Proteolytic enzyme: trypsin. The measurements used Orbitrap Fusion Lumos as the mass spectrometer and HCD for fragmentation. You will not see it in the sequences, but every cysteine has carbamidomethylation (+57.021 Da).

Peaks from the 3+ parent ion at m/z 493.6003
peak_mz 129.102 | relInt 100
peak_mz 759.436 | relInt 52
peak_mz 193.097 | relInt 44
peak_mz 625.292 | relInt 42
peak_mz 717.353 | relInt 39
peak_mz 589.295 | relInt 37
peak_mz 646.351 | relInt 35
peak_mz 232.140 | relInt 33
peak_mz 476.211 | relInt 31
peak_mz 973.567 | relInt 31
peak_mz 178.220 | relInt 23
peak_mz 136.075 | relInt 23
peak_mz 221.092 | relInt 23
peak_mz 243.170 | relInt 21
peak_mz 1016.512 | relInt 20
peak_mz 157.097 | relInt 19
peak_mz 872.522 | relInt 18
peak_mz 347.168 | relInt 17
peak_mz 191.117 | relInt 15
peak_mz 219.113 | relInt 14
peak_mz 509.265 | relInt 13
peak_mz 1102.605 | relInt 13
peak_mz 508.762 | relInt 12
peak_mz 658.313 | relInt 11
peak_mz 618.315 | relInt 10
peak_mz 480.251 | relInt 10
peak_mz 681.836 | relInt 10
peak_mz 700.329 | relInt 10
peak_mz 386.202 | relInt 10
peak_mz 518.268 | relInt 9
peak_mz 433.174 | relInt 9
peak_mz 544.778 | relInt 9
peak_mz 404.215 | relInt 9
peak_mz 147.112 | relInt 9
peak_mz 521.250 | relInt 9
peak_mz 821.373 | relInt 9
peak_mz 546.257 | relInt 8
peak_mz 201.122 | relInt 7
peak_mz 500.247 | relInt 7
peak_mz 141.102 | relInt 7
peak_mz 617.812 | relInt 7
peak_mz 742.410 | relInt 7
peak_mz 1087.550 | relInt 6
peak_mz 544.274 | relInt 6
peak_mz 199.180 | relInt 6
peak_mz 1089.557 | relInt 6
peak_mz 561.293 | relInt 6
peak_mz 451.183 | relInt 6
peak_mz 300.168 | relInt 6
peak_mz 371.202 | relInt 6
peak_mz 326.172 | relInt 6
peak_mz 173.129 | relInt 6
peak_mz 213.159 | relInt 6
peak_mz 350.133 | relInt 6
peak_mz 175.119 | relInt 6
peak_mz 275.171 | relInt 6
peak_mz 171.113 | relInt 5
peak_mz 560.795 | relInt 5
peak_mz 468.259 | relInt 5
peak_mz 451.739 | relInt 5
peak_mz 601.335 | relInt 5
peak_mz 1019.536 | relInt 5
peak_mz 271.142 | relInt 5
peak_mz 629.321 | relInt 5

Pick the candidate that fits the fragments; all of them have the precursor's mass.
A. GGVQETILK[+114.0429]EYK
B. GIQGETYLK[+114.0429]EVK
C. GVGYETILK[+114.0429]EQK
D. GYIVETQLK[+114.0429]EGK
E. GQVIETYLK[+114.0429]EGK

Answer: C
Compare the matched b and y ions: 1 for A, 2 for B, 9 for C, 2 for D and 1 for E.

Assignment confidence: very high
Fragment annotation:
a2 129.102
imm Y 136.075
y1 147.112
b2 157.097
y2 275.171
int(GYE) 350.133
y3-H2O 386.202
y3 404.215
int(GYET) 451.183
int(K[+114.0429]EQ) 500.247
y4-NH3 629.321
y4 646.351
y5-NH3 742.410
y5 759.436
y6 872.522
y7 973.567
y8 1102.605